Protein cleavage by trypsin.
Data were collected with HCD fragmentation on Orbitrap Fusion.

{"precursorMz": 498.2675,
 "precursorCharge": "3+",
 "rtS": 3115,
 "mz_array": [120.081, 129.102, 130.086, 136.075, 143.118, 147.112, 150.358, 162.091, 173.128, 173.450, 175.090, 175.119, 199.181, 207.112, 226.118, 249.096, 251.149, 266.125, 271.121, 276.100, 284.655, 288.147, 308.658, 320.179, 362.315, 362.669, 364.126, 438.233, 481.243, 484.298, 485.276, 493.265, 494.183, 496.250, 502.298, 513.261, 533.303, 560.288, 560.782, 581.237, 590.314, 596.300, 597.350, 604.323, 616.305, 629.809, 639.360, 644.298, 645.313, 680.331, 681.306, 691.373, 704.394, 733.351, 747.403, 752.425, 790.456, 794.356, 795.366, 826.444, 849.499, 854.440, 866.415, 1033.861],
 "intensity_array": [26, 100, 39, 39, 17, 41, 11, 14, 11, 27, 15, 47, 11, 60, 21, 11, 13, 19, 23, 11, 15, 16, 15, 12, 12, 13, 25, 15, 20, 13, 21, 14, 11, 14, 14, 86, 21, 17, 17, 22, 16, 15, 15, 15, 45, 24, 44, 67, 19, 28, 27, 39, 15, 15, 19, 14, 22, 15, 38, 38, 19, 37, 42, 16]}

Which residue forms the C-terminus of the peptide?
K, that is, lysine.

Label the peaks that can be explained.
y1 +K = 147.112; y4 +QNL = 502.298; y5 +H = 639.360; y5²⁺ = 320.179; y7 +PI = 849.499; b2 +MR = 288.147; b4 +PQ = 513.261; b5 +M = 644.298; b7 +PI = 854.440; b8²⁺ +H = 496.250; b9²⁺ +Q = 560.288; y1-H2O = 129.102; y1-NH3 = 130.086; y4-NH3 = 485.276; b2-NH3 = 271.121; b6-NH3²⁺ = 362.669; a5 = 616.305; a7 = 826.444

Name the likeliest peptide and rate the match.
MRPQMPIHQNLK (0.99)

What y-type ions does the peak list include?
y1, y4, y5 and y7.

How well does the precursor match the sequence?
By calculation the m/z is 498.2674, which means an error of +0.3 ppm.

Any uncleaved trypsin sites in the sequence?
There are none.

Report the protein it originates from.
Phosphatidylinositol-3-phosphate phosphatase MTMR1 (MTMR1, Q13613), residues 608 to 619.